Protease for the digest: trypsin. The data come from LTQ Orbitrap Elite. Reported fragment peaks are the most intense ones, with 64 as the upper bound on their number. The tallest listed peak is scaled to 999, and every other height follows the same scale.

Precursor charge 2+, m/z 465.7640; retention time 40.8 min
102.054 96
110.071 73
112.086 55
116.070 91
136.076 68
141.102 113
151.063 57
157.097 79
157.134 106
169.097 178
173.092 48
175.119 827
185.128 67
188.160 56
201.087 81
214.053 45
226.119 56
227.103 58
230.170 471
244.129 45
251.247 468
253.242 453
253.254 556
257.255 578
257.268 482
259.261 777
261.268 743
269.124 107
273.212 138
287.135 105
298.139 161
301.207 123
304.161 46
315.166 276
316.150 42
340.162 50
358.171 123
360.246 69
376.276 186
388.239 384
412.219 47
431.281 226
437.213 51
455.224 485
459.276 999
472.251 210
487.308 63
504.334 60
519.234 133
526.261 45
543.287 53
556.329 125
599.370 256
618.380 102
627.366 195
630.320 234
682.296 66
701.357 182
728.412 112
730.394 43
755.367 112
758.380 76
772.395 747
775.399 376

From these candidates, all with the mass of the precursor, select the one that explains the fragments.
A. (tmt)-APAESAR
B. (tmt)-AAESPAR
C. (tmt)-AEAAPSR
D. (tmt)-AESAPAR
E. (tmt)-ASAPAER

E, i.e. (tmt)-ASAPAER.

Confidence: 98%
Marked peaks:
- y1+, 175.119
- y2+, 304.161
- y4+, 472.251
- y5+, 543.287
- y6+, 630.320
- b1+, 301.207
- b2+, 388.239
- b3+, 459.276
- b4+, 556.329
- b5+, 627.366
- y2-NH3+, 287.135
- y3-NH3+, 358.171
- y4-NH3+, 455.224
- y5-NH3+, 526.261
- a1+, 273.212
- a2+, 360.246
- a3+, 431.281
- a5+, 599.370
- int PAE, 298.139
- immonium E, 102.054
- immonium R-NH3, 112.086
- whole tag, 230.170